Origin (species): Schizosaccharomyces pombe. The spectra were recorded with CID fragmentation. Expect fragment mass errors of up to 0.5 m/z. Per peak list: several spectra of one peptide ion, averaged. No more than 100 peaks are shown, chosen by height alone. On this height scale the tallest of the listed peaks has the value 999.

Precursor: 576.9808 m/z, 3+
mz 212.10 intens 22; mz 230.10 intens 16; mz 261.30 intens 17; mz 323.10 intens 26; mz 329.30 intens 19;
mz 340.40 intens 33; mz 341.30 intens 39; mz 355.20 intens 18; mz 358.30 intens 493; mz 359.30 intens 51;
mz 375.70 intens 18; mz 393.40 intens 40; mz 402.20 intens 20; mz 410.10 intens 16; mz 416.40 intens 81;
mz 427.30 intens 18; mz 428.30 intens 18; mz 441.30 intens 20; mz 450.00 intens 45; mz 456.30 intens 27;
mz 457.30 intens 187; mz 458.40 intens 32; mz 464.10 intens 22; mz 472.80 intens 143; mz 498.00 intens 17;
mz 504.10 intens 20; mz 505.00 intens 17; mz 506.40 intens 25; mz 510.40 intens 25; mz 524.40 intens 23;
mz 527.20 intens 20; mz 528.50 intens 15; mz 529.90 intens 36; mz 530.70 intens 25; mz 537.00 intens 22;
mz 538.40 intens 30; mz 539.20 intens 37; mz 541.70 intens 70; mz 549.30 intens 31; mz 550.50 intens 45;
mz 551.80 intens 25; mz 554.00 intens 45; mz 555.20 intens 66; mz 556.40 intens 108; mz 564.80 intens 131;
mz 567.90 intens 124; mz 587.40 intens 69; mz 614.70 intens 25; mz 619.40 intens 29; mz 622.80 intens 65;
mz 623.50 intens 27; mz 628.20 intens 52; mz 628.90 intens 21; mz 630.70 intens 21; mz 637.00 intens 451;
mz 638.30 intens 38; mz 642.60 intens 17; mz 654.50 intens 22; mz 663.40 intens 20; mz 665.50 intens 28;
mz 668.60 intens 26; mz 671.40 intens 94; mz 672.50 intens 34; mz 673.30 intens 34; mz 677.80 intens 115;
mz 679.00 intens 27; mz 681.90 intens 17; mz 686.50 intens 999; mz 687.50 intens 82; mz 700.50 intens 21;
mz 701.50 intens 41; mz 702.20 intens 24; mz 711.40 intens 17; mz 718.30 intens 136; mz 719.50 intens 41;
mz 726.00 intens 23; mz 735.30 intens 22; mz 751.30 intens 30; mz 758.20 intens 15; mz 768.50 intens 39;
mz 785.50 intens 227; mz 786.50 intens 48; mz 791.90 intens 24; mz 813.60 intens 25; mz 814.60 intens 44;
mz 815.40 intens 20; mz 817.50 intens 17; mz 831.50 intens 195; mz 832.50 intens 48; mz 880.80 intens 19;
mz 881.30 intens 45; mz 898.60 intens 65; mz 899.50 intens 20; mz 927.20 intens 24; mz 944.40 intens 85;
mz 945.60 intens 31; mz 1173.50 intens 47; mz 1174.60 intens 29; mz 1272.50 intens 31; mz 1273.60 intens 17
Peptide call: QNIAQYLINDVVPNK
Reliability: 0.99
Molecular formula: C77H125N21O24; Calculated mass: 1727.9206 Da; Share of listed intensity explained: 63%; Bonds covered: 8 of 14; Taxon: Schizosaccharomyces pombe
Ion assignments:
| m/z | ion |
|---|---|
| 358.30 | y3 |
| 359.30 | y3 iso1 |
| 393.40 | y7 2+ |
| 416.40 | b7 2+ |
| 450.00 | y8 2+ |
| 457.30 | y4 |
| 458.40 | y4 iso1 |
| 472.80 | b8 2+ |
| 506.40 | y9 2+ |
| 555.20 | b5 |
| 556.40 | y5 |
| 637.00 | b11 2+ |
| 671.40 | y6 |
| 672.50 | y6 iso1 |
| 677.80 | b12-H2O 2+ or b12-NH3 2+ |
| 686.50 | b12 2+ |
| 718.30 | b6 |
| 785.50 | y7 |
| 786.50 | y7 iso1 |
| 831.50 | b7 |
| 832.50 | b7 iso1 |
| 898.60 | y8 |
| 899.50 | y8 iso1 |
| 944.40 | b8 |
| 945.60 | b8 iso1 |
| 1173.50 | b10 |